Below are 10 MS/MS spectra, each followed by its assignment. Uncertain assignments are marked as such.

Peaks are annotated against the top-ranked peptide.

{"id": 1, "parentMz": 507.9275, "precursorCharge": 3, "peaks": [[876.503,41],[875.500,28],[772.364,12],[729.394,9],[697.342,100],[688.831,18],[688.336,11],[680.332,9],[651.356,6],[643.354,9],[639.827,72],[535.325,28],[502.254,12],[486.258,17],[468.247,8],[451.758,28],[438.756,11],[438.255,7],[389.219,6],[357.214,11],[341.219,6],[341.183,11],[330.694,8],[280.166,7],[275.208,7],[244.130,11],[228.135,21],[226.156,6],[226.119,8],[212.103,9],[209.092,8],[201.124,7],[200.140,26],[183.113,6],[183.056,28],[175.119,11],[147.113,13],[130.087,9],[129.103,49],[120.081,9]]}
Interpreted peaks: no ion series assigned
First choice: unassigned

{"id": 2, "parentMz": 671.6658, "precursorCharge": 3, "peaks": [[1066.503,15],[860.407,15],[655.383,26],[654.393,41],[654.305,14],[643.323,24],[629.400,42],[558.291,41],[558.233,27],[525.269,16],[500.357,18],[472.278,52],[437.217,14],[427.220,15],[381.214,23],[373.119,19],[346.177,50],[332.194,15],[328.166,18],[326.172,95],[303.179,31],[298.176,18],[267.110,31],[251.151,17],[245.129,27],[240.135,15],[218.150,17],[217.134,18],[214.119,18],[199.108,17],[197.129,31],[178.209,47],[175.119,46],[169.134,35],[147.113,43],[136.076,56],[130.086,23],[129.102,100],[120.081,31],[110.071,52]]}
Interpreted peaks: no ion series assigned
First choice: none found

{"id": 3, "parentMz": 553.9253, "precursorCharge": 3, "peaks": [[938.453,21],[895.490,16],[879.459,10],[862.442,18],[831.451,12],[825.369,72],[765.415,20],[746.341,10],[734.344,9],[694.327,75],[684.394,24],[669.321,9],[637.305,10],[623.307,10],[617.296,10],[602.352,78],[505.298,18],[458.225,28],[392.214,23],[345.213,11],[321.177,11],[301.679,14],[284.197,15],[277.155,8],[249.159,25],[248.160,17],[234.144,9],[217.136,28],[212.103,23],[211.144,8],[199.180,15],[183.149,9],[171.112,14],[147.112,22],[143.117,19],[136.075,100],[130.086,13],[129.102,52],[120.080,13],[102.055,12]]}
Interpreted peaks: no ion series assigned
First choice: no reliable match

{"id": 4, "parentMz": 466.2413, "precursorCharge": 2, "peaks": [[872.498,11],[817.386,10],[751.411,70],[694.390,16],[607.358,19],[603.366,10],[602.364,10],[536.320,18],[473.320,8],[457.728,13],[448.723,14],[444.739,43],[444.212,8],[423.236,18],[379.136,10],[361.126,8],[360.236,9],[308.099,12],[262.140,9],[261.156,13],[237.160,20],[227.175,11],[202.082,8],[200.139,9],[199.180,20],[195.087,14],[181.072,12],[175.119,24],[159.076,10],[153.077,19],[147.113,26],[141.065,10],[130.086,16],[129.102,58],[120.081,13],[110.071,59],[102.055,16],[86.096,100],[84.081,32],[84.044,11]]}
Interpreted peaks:
  86.096 imm. L/I
  751.411 y7
  110.071 imm. H
  175.119 y1
  607.358 y5
  423.236 y3
  536.320 y4
  694.390 y6
  120.081 imm. F
  261.156 int. LF
  159.076 int. SA
  141.065 int. SA-18
First choice: [Acetyl]-HGSALFTR at M+1 [90%]
Backbone bonds with an ion: 6 of 7 | Order not shown by the fragments: F6-T7

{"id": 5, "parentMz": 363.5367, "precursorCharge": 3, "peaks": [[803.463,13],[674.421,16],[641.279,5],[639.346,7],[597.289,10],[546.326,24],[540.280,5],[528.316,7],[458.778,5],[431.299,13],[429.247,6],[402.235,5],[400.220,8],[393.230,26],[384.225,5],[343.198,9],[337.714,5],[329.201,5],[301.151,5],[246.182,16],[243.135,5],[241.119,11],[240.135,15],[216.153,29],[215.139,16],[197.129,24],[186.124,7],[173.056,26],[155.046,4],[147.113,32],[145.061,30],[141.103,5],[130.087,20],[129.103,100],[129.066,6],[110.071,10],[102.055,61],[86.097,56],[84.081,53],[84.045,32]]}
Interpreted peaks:
  129.103 y1-18
  102.055 imm. E
  86.097 imm. L/I
  84.081 imm. K-17
  147.113 y1
  84.045 imm. E-18
  216.153 y4^2
  393.230 y7-18^2
  546.326 y5
  130.087 y1-17
  246.182 y2
  674.421 y6
  803.463 y7
  431.299 y4
  400.220 int. DGKV
  528.316 y5-18
  429.247 int. KDGK
  337.714 y6^2
  458.778 y8^2
  402.235 y7^2
  329.201 y6-17^2
  301.151 int. KDG
First choice: [Acetyl]-EIEKDGKVK at M+1 [99%]
Backbone bonds with an ion: 7 of 8 | Order not shown by the fragments: G6-K7

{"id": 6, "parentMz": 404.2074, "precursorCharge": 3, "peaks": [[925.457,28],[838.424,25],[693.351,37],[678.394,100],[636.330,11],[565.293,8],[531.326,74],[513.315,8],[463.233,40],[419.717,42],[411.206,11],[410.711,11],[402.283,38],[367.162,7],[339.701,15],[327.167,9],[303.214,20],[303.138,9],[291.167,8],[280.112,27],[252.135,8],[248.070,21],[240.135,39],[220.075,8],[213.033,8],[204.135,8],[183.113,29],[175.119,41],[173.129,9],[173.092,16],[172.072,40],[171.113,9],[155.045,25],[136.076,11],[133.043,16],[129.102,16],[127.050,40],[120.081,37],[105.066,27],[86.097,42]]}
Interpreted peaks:
  678.394 y5
  531.326 y4
  419.717 y6^2
  86.097 imm. L/I
  175.119 y1
  463.233 y7^2
  172.072 b2
  402.283 y3
  120.081 imm. F
  925.457 y7
  155.045 b2-17
  838.424 y6
  248.070 int. SC[Carbamidomethyl]
  303.214 y2
  133.043 imm. C(cam)
  339.701 y5^2
  410.711 y6-18^2
  411.206 y6-17^2
  220.075 int. SC[Carbamidomethyl]-28
  513.315 y4-18
First choice: GNLSC[Carbamidomethyl]FEVKR at M+1 [99%]
Backbone bonds with an ion: 8 of 9 | Order not shown by the fragments: G1-N2

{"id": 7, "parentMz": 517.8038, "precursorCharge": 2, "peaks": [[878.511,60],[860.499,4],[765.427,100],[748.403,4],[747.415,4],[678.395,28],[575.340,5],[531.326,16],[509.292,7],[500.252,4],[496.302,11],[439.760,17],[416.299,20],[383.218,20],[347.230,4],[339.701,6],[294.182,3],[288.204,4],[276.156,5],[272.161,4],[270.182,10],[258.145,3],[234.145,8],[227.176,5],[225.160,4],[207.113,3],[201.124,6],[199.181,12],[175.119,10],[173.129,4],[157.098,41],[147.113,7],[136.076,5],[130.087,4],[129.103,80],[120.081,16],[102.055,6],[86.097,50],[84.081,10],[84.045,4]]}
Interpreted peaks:
  765.427 y6
  878.511 y7
  86.097 imm. L/I
  678.395 y5
  416.299 y3
  383.218 y6^2
  439.760 y7^2
  531.326 y4
  120.081 imm. F
  175.119 y1
  84.081 imm. K-17
  201.124 int. LS
  339.701 y5^2
  747.415 y6-18
  860.499 y7-18
  288.204 y2
  748.403 y6-17
  173.129 int. LS-28
First choice: [Acetyl]-ILSFDKLR at M+1 [90%]
Backbone bonds with an ion: 7 of 7 | Order not shown by the fragments: none

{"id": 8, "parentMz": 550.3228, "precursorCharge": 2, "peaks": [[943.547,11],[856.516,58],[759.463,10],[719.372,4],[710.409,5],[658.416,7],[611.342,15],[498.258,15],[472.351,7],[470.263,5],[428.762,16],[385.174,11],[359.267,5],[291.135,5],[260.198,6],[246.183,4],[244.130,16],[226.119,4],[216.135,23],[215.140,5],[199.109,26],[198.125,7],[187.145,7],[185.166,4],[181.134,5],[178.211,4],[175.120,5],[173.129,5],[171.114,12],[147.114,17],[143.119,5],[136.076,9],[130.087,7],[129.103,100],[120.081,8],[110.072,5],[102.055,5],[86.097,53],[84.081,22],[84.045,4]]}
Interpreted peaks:
  86.097 imm. L/I
  84.081 imm. K-17
  498.258 b4
  943.547 y8
  385.174 b3
  472.351 y4
  260.198 y2
  470.263 a4
  359.267 y3
  102.055 imm. E
  84.045 imm. E-18
First choice: [Acetyl]-LDNLELVKL at M+1 [90%]
Backbone bonds with an ion: 6 of 8 | Order not shown by the fragments: D2-N3, K8-L9

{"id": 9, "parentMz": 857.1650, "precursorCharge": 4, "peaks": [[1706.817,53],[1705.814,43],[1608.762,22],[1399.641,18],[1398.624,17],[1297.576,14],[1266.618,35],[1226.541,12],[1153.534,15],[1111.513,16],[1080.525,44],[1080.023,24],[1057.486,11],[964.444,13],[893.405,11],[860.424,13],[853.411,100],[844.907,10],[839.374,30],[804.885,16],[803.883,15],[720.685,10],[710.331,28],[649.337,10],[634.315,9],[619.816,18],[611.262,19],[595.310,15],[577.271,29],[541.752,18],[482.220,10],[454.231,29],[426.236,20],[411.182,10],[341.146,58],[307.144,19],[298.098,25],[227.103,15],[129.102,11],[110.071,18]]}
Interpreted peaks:
  853.411 y15^2
  341.146 int. PEN
  1706.817 y15 M+1
  1080.525 y19^2 M+1
  1705.814 y15
  1266.618 b11
  839.374 b7
  577.271 b10^2
  454.231 a4
  710.331 b6
  298.098 b2
  1080.023 y19^2
  1608.762 y14
  307.144 y2
  611.262 b5
  541.752 b9^2
  110.071 imm. H
  1399.641 y12 M+1
  1398.624 y12
  1111.513 y9
  804.885 y14^2
  1153.534 b10
  595.310 int. PPLTAD
  803.883 b14^2
  227.103 int. PE
  1297.576 y11
  964.444 y8
  860.424 b15^2
  1226.541 y10
  129.102 y1-18
  893.405 y7
  411.182 b3
  649.337 y5
  482.220 b4
First choice: HC[Carbamidomethyl]IAEVEKDAIPENLPPLTADFAEDKDVC[Carbamidomethyl]K at M+1 [99%]
Backbone bonds with an ion: 20 of 29 | Order not shown by the fragments: H1-C2, K8-D9, P12-N14, P17-L18, E24-D25, K26-V28, C29-K30

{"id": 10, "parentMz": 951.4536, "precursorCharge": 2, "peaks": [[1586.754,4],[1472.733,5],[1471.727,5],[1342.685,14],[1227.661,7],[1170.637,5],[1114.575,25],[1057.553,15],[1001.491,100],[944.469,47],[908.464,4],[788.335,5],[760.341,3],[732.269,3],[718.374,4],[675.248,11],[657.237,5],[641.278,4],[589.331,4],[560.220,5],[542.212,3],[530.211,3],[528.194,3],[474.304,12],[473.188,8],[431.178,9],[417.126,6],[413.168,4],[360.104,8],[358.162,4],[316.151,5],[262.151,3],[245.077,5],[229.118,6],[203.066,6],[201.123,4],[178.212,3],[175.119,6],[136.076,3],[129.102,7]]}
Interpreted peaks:
  675.248 b6
  431.178 int. DSN[Deamidated]I
  360.104 int. DED
  473.188 b4
  1227.661 y9
  229.118 b2
  175.119 y1
  203.066 int. DS
  788.335 b7
  245.077 int. DE
  316.151 int. SN[Deamidated]I
  657.237 b6-18
  560.220 b5
  358.162 b3
  201.123 a2
  136.076 imm. Y
  542.212 b5-18
  760.341 a7
  262.151 y2
First choice: IDEDSN[Deamidated]IILRRY[Phospho]ASR [85%]; else something else [15%]
Backbone bonds with an ion: 8 of 14 | Order not shown by the fragments: I1-D2, I8-A13

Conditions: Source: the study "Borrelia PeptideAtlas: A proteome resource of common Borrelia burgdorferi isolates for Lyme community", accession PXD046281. Taxonomy: Borreliella burgdorferi.